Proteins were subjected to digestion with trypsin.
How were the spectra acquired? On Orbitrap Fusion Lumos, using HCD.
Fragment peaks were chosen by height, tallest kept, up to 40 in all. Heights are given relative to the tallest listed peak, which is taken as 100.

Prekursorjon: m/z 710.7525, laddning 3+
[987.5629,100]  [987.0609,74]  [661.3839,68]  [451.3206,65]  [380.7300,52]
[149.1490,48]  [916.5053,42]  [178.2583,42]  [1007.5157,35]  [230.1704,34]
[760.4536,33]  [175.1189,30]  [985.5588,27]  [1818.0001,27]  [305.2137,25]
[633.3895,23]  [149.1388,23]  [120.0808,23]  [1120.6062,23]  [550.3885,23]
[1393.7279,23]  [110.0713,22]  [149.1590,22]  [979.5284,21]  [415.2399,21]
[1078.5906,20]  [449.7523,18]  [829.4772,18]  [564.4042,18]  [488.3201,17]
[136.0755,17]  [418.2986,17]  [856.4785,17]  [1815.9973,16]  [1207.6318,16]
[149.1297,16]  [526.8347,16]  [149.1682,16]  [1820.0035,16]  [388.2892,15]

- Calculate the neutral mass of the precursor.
  2129.236 Da, i.e. (m/z − 1.00728) × 3.

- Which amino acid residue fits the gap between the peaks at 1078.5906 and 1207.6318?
  The gap comes to 129.0412. The residue that fits is glutamate (E), residue mass 129.0426.

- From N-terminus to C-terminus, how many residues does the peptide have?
  It contains 13 residues.

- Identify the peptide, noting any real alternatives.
  (tmtpro)-K(tmtpro)SVEVNFTESLLR (secure)

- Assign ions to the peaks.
  120.0808 imm(F), 175.1189 y1, 305.2137 whole tag, 488.3201 y4, 526.8347 b4++, 633.3895 b6++, 856.4785 b10-H2O++, 979.5284 y8, 1078.5906 y9, 1207.6318 y10, 1393.7279 y12